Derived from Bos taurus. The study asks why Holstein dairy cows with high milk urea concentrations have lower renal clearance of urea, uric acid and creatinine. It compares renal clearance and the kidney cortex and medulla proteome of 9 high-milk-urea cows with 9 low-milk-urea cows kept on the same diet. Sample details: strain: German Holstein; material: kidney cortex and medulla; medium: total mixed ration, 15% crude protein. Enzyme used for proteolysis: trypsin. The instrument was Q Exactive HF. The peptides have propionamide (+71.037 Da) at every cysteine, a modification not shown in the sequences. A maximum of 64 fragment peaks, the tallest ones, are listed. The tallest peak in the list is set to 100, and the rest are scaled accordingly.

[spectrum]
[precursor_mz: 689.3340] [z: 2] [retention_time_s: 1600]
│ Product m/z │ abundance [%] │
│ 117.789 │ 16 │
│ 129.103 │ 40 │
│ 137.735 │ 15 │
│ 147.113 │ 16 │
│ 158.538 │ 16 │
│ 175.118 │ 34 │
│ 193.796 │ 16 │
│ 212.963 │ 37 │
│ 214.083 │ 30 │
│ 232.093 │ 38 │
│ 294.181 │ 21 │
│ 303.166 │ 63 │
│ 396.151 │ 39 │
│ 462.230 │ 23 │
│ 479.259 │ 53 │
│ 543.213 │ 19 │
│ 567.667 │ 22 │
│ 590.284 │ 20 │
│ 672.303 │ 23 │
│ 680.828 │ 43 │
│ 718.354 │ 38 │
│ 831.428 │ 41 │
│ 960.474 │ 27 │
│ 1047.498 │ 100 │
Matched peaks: 175.118 y1; 214.083 b3-H2O; 232.093 b3; 462.230 y4; 590.284 y5; 680.828 p-NH3(2+); 718.354 y6; 831.428 y7; 960.474 y8; 1047.498 y9
Peptide call: SSGVSEIQQTADR
ID confidence: very strong, 99%
Modifications: none; Calculated mass: 1376.6532 Da; Mass error: +0.2 ppm; Bond coverage: 8 of 12; Organism: Bos taurus; Observed mass: 1376.653 Da; Cleavage: one end was not made by the enzyme; Order not fixed by the main ion series: S1-G3, T10-D12